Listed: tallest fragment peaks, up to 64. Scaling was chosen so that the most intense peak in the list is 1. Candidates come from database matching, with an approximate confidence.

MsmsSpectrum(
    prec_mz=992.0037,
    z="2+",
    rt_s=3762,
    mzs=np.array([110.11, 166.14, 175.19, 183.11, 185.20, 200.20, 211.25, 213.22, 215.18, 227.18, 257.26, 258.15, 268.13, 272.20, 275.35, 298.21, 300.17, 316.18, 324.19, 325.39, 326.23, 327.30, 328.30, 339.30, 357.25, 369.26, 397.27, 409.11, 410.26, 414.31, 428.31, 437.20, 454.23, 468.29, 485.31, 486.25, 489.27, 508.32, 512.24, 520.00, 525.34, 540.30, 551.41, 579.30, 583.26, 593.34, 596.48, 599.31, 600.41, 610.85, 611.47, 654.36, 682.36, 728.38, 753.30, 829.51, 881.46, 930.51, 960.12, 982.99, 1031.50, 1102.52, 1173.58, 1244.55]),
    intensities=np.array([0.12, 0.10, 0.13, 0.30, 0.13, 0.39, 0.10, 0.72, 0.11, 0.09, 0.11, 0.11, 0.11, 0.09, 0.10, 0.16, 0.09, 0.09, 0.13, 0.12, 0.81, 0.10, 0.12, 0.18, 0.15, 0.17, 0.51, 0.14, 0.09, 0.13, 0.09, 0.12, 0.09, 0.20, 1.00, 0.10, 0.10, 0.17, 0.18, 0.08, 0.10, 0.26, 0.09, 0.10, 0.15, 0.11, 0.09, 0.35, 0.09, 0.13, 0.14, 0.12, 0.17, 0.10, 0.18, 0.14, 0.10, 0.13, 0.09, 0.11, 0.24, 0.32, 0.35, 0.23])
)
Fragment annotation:
- 183.11: b2-NH3
- 200.20: b2
- 258.15: y2-NH3
- 409.11: b4-NH3
- 468.29: y4-NH3
- 485.31: y4
- 486.25: y4 13C
- 593.34: b6-NH3
- 599.31: y5
- 600.41: y5 13C
- 728.38: y6
- 829.51: y7
- 881.46: b9
- 930.51: y8
- 982.99: parent-H2O(2+)
- 1031.50: y9
- 1102.52: y10
- 1173.58: y11
- 1244.55: y12
Matches: {"AQPELAEAAATTTENPLQK": 0.90, "AQPELAEAATATTENPLQK": 0.05}
Calculated monoisotopic mass: 1981.9956 Da
Precursor error: -1.4 ppm
Cleavages seen: 10 of 18
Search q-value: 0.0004
Order taken from the database: A1-Q2, P3-E7, P16-K19

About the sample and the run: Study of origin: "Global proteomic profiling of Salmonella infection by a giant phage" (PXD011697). Experimental condition: organism: Salmonella enterica serovar Typhimurium; material: cells; medium: M9CA medium with glucose. Proteins were cut into peptides with trypsin. Mass spectrometer: Orbitrap Fusion Lumos. MS2 resolution: low (0.5 m/z tolerance).